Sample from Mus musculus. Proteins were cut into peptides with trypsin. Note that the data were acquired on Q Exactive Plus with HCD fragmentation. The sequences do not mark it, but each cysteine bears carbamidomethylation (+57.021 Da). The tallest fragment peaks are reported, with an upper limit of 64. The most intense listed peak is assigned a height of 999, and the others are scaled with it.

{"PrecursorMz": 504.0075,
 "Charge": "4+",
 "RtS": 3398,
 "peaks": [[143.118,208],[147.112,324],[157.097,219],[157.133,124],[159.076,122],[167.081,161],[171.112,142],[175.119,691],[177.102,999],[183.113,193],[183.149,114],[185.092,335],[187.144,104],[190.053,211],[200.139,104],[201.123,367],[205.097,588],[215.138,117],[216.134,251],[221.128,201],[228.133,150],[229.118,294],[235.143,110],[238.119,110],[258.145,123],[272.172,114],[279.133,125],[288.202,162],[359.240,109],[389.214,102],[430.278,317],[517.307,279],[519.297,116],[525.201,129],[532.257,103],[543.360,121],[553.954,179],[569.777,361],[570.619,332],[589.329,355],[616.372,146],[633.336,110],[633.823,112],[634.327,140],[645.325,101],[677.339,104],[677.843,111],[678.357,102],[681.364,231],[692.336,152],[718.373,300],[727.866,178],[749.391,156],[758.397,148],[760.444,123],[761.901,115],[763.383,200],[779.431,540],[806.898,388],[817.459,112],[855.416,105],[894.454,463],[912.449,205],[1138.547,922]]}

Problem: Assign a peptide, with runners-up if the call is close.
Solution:
* GFVPSATSKPEGHESLVDR: 0.99

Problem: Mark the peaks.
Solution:
157.097: int(PS-28)
159.076: int(SA)
167.081: int(PS-18)
175.119: y1
177.102: a2
183.113: int(SL-18)
185.092: int(PS)
201.123: int(SL)
205.097: b2
216.134: int(SK)
389.214: y3
569.777: y10(2+)
570.619: y16(3+)
589.329: y5
633.823: y11(2+)
634.327: y11(2+) M+1
677.339: y12(2+)
677.843: y12(2+) M+1
718.373: y6
727.866: y13(2+)
763.383: y14(2+)
806.898: y15(2+)
912.449: y8
1138.547: y10
Further peaks fit a co-eluting peptide: GGSHDAPENTLAAIR (3+), giving y2 288.202, y3 359.240, y4 430.278, b6 525.201, y5 543.360